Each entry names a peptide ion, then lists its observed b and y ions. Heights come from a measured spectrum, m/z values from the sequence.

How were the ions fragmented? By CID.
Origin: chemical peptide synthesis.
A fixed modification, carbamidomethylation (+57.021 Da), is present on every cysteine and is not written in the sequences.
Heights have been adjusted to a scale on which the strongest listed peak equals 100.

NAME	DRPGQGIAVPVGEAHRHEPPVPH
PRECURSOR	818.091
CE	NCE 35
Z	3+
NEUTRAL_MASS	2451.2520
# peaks
253.130 (6) <y2>
272.135 (1) <b2>
306.148 (1) <b6(2+)>
352.198 (1) <y3>
369.188 (1) <b3>
398.209 (1) <b8(2+)>
406.706 (1) <y7(2+)>
426.210 (1) <b4>
449.251 (1) <y4>
484.757 (1) <y8(2+)>
496.270 (1) <b10(2+)>
546.303 (30) <y5>
553.286 (1) <y9(2+)>
554.268 (1) <b5>
574.315 (1) <b12(2+)>
588.805 (1) <y10(2+)>
611.290 (1) <b6>
653.326 (1) <y11(2+)>
674.354 (1) <b14(2+)>
675.346 (2) <y6>
681.837 (1) <y12(2+)>
731.371 (2) <y13(2+)>
779.897 (23) <y14(2+)>
795.411 (3) <b8>
820.934 (1) <b16(2+)>
829.432 (1) <y15(2+)>
864.950 (1) <y16(2+)>
889.464 (16) <b17(2+)>
894.479 (3) <b9>
921.492 (1) <y17(2+)>
950.003 (1) <y18(2+)>
953.985 (80) <b18(2+)>
968.506 (2) <y8>
1002.512 (4) <b19(2+)>
1051.038 (2) <b20(2+)>
1090.600 (6) <b11>
1091.069 (6) <y21(2+)>
1100.572 (100) <b21(2+)>
1105.565 (1) <y9>
1147.622 (3) <b12>
1149.099 (6) <b22(2+)>
1176.602 (1) <y10>
1276.664 (3) <b13>
1305.645 (1) <y11>
1347.702 (1) <b14>
1362.666 (1) <y12>
1461.735 (1) <y13>
1484.760 (1) <b15>
1558.787 (1) <y14>
1657.856 (1) <y15>
END

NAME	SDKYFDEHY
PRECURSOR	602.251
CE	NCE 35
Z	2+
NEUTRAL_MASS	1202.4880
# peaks
182.081 (4) <y1>
203.066 (1) <b2>
282.108 (1) <y4(2+)>
319.140 (18) <y2>
321.150 (13) <b5(2+)>
331.161 (15) <b3>
437.174 (1) <y6(2+)>
443.185 (1) <b7(2+)>
448.183 (65) <y3>
494.225 (40) <b4>
501.222 (96) <y7(2+)>
511.714 (100) <b8(2+)>
558.735 (8) <y8(2+)>
563.210 (24) <y4>
641.293 (15) <b5>
710.278 (75) <y5>
756.320 (90) <b6>
873.341 (86) <y6>
885.362 (17) <b7>
1001.436 (6) <y7>
1022.421 (6) <b8>
1116.463 (1) <y8>
END

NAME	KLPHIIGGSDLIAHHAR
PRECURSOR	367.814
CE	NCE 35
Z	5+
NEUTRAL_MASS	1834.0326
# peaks
128.410 (1) <y3(3+)>
159.438 (1) <b4(3+)>
170.123 (1) <b3(2+)>
174.096 (1) <y4(3+)>
175.119 (1) <y1>
192.111 (1) <y3(2+)>
197.132 (1) <b5(3+)>
197.775 (1) <y5(3+)>
235.470 (9) <y6(3+)>
242.186 (1) <b2>
246.156 (1) <y2>
253.834 (1) <b7(3+)>
260.641 (5) <y4(2+)>
273.165 (15) <y7(3+)>
296.159 (54) <y5(2+)>
301.852 (3) <b9(3+)>
311.507 (9) <y8(3+)>
339.239 (2) <b3>
340.194 (4) <b10(3+)>
340.518 (4) <y9(3+)>
352.701 (100) <y6(2+)>
359.525 (5) <y10(3+)>
377.889 (2) <b11(3+)>
378.532 (1) <y11(3+)>
380.247 (1) <b7(2+)>
383.215 (3) <y3>
409.243 (22) <y7(2+)>
415.584 (4) <b12(3+)>
416.227 (2) <y12(3+)>
439.263 (1) <b13(3+)>
452.274 (17) <b9(2+)>
453.921 (1) <y13(3+)>
466.757 (4) <y8(2+)>
476.298 (1) <b4>
484.949 (2) <b14(3+)>
499.608 (1) <y14(3+)>
509.788 (56) <b10(2+)>
510.273 (43) <y9(2+)>
520.274 (1) <y4>
554.314 (1) <b16(3+)>
566.330 (29) <b11(2+)>
567.294 (8) <y11(2+)>
569.653 (1) <y16(3+)>
589.382 (1) <b5>
591.311 (1) <y5>
658.390 (1) <b13(2+)>
680.378 (1) <y13(2+)>
702.466 (1) <b6>
704.395 (1) <y6>
759.488 (1) <b7>
797.434 (1) <y15(2+)>
816.509 (1) <b8>
903.541 (1) <b9>
1018.568 (1) <b10>
END

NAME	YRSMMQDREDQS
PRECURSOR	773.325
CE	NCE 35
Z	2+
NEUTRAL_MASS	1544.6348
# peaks
234.108 (1) <y2>
320.172 (2) <b2>
349.135 (3) <y3>
375.157 (1) <y6(2+)>
399.175 (1) <b6(2+)>
407.204 (1) <b3>
439.186 (1) <y7(2+)>
478.178 (1) <y4>
534.739 (3) <b8(2+)>
538.244 (1) <b4>
570.226 (1) <y9(2+)>
599.261 (4) <b9(2+)>
634.279 (14) <y5>
656.774 (100) <b10(2+)>
669.285 (3) <b5>
720.803 (9) <b11(2+)>
749.306 (2) <y6>
797.343 (2) <b6>
877.365 (2) <y7>
912.370 (23) <b7>
1008.405 (1) <y8>
1068.471 (1) <b8>
1139.446 (2) <y9>
1197.514 (1) <b9>
1226.478 (4) <y10>
1312.541 (1) <b10>
END

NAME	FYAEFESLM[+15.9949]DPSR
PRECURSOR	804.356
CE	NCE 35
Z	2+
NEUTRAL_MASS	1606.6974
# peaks
262.151 (4) <y2>
311.139 (20) <b2>
359.204 (69) <y3>
382.176 (15) <b3>
411.195 (2) <y7(2+)>
474.231 (50) <y4>
511.219 (22) <b4>
549.250 (12) <y9(2+)>
613.772 (8) <y10(2+)>
621.266 (74) <y5>
649.290 (43) <y11(2+)>
658.287 (36) <b5>
730.822 (11) <y12(2+)>
734.350 (50) <y6>
787.330 (94) <b6>
821.382 (100) <y7>
874.362 (10) <b7>
950.425 (72) <y8>
987.446 (30) <b8>
1097.493 (82) <y9>
1134.481 (40) <b9>
1226.536 (31) <y10>
1249.508 (52) <b10>
1297.573 (43) <y11>
1346.561 (2) <b11>
1433.593 (11) <b12>
1460.636 (1) <y12>
END

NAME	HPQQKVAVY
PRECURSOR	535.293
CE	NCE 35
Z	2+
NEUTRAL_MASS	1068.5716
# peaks
182.081 (16) <y1>
235.119 (32) <b2>
246.122 (1) <b4(2+)>
281.150 (10) <y2>
290.179 (1) <y5(2+)>
310.169 (1) <b5(2+)>
352.187 (1) <y3>
354.208 (1) <y6(2+)>
359.703 (7) <b6(2+)>
363.178 (2) <b3>
395.222 (11) <b7(2+)>
418.237 (1) <y7(2+)>
444.756 (63) <b8(2+)>
451.255 (1) <y4>
466.764 (100) <y8(2+)>
491.236 (9) <b4>
579.350 (1) <y5>
619.331 (3) <b5>
707.409 (7) <y6>
718.399 (4) <b6>
789.437 (12) <b7>
835.467 (17) <y7>
888.505 (13) <b8>
932.520 (8) <y8>
END

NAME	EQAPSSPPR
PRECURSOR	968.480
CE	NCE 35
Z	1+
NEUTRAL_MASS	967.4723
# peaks
272.172 (1) <y2>
329.146 (3) <b3>
369.224 (19) <y3>
426.198 (1) <b4>
456.257 (9) <y4>
543.289 (2) <y5>
640.341 (22) <y6>
711.378 (8) <y7>
839.437 (100) <y8>
END